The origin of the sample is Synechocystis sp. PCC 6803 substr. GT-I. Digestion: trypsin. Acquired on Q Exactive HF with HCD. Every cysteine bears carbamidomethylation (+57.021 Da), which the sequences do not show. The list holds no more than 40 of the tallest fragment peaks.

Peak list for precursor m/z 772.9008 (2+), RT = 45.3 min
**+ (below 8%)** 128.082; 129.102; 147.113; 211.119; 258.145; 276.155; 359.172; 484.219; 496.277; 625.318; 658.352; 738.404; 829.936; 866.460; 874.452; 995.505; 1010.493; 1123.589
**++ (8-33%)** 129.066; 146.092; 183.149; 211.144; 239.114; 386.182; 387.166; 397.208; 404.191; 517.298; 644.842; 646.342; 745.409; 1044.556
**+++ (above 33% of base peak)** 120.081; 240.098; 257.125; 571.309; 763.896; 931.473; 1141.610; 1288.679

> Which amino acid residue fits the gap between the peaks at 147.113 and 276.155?
Delta = 129.042; match: glutamate (E) (residue mass 129.043).

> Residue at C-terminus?
That is lysine (K).

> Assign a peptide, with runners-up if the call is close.
QQFPLGEVELQEK, very strong, 99%

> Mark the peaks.
120.081 imm F
129.102 y1-H2O
147.113 y1
183.149 int PL-CO
211.144 int PL
239.114 b2-H2O
240.098 b2-NH3
257.125 b2
258.145 y2-H2O
276.155 y2
386.182 b3-H2O
387.166 b3-NH3
397.208 int PLGE
404.191 b3
484.219 b4-NH3
496.277 int PLGEV
517.298 y4
571.309 y10 2+
625.318 int PLGEVE
644.842 y11 2+
646.342 y5
745.409 y6
763.896 prec-H2O 2+
874.452 y7
931.473 y8
1010.493 b9-H2O
1044.556 y9
1123.589 b10-H2O
1288.679 y11

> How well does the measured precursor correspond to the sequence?
The m/z should be 772.9014 in theory, so the error is -0.8 ppm.